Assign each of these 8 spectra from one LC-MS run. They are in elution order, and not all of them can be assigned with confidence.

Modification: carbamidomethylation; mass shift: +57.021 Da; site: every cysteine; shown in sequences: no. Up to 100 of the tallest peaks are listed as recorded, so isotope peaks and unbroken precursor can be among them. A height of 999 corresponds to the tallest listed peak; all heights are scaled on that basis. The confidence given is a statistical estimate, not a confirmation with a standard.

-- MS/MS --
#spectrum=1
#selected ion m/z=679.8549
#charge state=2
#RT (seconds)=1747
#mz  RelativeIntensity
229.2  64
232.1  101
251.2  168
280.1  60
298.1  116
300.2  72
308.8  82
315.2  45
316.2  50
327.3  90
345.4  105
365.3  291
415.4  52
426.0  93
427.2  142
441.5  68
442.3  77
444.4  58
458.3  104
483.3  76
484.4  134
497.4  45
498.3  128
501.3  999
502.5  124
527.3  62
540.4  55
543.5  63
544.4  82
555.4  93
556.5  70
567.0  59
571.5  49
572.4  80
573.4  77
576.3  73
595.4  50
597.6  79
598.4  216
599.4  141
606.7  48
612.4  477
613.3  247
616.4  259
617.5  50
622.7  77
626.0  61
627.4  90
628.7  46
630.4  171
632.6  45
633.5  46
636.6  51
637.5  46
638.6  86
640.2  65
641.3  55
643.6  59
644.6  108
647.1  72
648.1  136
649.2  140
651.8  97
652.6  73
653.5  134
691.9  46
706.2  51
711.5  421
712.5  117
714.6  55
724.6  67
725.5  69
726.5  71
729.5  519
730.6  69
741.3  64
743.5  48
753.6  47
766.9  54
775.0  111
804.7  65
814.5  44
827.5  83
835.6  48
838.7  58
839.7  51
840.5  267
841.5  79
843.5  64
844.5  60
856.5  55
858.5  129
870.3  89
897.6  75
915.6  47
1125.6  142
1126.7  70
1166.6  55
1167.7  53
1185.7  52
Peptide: unassigned

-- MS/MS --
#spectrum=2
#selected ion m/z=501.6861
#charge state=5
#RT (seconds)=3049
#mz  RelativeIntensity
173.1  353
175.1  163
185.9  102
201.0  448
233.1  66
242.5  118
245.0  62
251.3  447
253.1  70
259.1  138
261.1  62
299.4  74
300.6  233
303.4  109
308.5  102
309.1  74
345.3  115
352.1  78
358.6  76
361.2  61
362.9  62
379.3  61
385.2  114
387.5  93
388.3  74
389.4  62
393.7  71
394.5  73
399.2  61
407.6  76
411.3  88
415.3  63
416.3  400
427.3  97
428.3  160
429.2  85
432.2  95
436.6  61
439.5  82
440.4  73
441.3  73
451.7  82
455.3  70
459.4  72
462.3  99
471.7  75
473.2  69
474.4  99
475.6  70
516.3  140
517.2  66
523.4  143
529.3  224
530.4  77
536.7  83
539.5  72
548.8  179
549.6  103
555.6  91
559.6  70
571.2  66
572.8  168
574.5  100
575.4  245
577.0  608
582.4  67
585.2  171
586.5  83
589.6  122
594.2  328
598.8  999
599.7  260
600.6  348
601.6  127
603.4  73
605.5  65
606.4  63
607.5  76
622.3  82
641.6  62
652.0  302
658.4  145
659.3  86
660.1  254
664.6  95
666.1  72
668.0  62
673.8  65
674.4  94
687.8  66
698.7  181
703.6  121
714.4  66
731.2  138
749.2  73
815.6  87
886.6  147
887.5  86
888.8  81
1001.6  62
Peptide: ISLTHSLTRVPINDGNGEAILKR (very high)
Cleavages seen: 14 of 22 | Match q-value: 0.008
Annotated peaks: y1 at 175.1; y2 at 303.4; y3 at 416.3; y4 at 529.3; y5 at 600.6; y11++ at 594.2; y13++ at 698.7; y18+++ at 652.0; y20+++ at 731.2; b2 at 201.0; b4 at 415.3; b8++ at 427.3; b11++ at 603.4; b12++ at 660.1; b17++ at 888.8; y5-H2O at 582.4; a2 at 173.1; y4 isotope at 530.4; y5 isotope at 601.6

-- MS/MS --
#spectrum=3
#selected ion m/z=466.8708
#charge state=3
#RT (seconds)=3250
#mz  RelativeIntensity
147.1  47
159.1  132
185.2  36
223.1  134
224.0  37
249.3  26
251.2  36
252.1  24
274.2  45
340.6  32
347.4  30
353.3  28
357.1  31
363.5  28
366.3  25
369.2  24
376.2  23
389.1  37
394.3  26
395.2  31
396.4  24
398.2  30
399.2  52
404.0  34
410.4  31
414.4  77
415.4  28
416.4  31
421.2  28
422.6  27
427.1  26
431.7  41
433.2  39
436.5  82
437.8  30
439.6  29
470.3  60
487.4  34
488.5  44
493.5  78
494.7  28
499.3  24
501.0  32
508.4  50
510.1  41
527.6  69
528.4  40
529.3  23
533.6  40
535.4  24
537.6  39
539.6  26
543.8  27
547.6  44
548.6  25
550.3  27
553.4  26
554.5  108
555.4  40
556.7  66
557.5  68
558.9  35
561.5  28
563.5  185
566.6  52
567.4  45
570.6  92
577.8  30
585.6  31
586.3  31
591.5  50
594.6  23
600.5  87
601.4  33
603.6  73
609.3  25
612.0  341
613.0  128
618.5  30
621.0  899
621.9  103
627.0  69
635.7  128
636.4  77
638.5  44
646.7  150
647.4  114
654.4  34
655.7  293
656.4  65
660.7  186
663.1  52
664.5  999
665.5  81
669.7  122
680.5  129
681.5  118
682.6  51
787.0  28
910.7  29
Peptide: unassigned

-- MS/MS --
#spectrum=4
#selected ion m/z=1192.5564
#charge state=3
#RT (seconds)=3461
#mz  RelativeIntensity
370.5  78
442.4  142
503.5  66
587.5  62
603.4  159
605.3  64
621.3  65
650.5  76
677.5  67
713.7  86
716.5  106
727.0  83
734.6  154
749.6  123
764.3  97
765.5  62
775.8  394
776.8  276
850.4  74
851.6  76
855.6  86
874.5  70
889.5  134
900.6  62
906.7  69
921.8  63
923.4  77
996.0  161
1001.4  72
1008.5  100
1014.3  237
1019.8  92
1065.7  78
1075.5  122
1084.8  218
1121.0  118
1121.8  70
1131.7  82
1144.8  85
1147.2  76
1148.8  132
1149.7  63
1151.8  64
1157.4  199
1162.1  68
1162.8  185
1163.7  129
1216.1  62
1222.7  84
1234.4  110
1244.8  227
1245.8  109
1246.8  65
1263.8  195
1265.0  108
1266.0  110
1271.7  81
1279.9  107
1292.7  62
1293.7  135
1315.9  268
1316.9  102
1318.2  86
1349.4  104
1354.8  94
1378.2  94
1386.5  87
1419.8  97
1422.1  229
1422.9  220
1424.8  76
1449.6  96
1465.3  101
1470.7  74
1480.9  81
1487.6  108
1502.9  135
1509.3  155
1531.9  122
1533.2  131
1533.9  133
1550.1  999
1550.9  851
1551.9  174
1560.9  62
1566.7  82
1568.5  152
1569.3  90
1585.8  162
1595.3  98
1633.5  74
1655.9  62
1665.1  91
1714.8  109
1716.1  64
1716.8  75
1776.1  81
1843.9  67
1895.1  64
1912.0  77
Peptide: unknown

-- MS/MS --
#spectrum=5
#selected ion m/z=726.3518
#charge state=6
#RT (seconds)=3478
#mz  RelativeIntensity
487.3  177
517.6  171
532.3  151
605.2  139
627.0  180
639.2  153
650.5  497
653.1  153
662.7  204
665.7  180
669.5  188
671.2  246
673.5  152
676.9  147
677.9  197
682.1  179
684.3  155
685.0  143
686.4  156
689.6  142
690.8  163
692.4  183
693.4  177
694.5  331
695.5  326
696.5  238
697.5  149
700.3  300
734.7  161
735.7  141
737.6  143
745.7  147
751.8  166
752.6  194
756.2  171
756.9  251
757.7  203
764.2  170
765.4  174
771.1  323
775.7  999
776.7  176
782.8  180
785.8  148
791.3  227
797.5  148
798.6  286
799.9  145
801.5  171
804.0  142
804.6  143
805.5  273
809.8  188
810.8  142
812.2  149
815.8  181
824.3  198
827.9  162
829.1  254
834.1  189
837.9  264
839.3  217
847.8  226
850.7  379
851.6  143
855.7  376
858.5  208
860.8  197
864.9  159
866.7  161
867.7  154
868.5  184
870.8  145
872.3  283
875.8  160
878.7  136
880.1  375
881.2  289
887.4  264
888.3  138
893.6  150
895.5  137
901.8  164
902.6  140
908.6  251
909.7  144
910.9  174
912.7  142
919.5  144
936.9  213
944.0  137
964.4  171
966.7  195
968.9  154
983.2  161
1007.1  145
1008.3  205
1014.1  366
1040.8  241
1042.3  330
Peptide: no reliable match

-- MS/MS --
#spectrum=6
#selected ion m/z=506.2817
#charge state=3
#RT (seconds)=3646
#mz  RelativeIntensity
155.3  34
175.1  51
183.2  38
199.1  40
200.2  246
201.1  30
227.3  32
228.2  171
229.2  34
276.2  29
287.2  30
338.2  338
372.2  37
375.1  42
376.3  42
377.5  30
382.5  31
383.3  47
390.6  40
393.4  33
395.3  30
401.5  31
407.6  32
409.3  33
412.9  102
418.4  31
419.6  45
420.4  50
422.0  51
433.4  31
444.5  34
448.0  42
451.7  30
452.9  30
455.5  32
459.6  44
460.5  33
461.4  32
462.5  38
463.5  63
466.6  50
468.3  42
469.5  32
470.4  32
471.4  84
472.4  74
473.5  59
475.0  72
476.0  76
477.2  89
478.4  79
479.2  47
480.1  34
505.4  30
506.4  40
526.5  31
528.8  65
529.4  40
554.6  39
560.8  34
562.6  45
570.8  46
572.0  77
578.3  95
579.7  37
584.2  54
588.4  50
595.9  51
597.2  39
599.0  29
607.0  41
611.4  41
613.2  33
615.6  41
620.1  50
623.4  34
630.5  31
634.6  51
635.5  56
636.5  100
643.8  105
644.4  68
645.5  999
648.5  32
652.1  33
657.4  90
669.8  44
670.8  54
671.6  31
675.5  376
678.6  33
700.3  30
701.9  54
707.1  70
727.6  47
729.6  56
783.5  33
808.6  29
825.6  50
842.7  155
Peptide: NLFRPTLPSASWK (high)
Cleavages seen: 3 of 12 | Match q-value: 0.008
Annotated peaks: y5 at 578.3; y6 at 675.5; y6++ at 338.2; y11++ at 645.5; b2 at 228.2; b7 at 842.7; y6-H2O at 657.4; y11-H2O++ at 636.5; b7-H2O++ at 412.9; a2 at 200.2

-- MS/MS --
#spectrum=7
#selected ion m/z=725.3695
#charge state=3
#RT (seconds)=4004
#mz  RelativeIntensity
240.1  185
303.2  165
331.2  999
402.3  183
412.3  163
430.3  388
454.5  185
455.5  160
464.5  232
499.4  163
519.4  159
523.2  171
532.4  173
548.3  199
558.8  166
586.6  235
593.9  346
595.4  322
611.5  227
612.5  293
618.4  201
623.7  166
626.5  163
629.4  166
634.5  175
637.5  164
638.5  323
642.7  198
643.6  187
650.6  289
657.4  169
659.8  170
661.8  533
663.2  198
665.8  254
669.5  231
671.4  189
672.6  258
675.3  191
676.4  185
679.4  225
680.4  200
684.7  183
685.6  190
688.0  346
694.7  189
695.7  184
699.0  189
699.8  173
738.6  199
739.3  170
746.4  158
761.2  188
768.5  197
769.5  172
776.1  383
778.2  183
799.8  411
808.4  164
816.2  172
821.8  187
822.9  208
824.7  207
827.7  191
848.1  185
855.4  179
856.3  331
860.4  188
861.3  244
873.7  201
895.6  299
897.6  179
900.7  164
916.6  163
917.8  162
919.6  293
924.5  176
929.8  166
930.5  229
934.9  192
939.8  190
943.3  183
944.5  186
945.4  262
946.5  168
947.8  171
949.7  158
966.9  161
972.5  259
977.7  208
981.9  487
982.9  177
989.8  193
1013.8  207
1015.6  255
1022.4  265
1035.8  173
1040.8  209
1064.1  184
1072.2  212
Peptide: unidentified

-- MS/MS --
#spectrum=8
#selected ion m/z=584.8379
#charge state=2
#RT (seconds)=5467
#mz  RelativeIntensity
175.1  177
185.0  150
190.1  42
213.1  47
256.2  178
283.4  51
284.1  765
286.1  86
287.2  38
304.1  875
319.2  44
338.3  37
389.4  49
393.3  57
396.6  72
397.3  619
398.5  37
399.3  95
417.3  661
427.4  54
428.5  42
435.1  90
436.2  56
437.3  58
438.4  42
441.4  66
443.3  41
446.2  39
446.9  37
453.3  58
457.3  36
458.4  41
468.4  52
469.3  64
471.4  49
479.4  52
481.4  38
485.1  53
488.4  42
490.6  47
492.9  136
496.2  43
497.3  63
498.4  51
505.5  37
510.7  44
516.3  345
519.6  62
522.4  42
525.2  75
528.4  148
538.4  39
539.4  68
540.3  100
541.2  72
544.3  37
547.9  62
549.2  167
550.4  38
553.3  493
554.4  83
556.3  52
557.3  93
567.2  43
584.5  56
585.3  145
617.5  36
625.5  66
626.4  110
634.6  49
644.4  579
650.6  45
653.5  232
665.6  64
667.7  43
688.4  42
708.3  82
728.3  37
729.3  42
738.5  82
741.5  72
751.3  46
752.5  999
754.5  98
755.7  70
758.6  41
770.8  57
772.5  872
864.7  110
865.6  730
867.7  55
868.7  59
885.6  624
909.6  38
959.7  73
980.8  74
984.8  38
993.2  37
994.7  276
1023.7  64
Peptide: TLTSIVHLER (low)
Annotated peaks: y1 at 175.1; y2 at 304.1; y3 at 417.3; y5 at 653.5; b5 at 516.3; b7 at 752.5; b8 at 865.6; b9 at 994.7; y2-H2O at 286.1; y3-H2O at 399.3

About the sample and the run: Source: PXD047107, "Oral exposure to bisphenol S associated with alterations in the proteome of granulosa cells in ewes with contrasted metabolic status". The sample was obtained from Ovis aries. Recorded for this sample: strain: Ile-de-France; material: granulosa cells from preovulatory follicles; fraction: gel band 1. The protease here was trypsin. Acquisition was done on LTQ Orbitrap Velos. Fragments were measured at unit resolution, so match them within 0.5 m/z.